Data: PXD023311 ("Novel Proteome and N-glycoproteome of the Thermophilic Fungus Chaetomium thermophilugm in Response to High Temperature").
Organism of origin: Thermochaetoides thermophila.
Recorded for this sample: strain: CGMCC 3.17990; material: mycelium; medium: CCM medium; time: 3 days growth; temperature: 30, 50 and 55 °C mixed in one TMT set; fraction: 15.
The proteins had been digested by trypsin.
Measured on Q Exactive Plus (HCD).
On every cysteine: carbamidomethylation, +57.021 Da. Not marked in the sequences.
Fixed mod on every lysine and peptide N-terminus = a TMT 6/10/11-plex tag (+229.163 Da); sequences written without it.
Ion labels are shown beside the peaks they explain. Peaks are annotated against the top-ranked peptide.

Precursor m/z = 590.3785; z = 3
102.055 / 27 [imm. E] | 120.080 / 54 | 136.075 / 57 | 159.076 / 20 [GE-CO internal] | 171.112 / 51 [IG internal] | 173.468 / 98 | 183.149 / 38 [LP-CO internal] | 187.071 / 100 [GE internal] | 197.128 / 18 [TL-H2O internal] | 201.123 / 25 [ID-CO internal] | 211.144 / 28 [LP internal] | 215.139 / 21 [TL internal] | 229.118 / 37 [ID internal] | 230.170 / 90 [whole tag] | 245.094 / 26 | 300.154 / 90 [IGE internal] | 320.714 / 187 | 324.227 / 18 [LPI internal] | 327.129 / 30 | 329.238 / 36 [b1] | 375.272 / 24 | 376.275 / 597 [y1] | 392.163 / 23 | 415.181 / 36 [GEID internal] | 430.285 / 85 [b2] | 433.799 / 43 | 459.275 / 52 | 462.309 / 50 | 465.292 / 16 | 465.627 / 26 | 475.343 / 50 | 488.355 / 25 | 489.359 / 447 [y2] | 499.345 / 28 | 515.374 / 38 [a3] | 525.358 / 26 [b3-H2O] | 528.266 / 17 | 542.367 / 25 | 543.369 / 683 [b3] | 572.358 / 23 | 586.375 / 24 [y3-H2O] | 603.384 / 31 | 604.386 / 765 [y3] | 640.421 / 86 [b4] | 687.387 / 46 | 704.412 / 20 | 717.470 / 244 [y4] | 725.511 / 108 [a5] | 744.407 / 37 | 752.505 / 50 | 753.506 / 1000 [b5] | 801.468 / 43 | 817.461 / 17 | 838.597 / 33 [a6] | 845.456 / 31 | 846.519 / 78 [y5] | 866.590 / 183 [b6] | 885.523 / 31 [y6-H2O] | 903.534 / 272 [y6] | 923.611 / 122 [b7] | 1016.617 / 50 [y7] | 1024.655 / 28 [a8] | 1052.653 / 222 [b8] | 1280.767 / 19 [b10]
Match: VTLPIIGEIDIK [0.99]
PTMs: only the fixed ones
Elemental formula: C77[13C]8H147N15[15N]2O22
Calculated monoisotopic mass: 1768.1116 Da
Intensity explained: 84%
Backbone bonds with an ion: 11 of 11
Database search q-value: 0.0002
From protein: Delta(14)-sterol reductase (CTHT_0022090, G0S405)
Position in protein: 213-224
Organism: Chaetomium thermophilum
Stretches of unproven order: none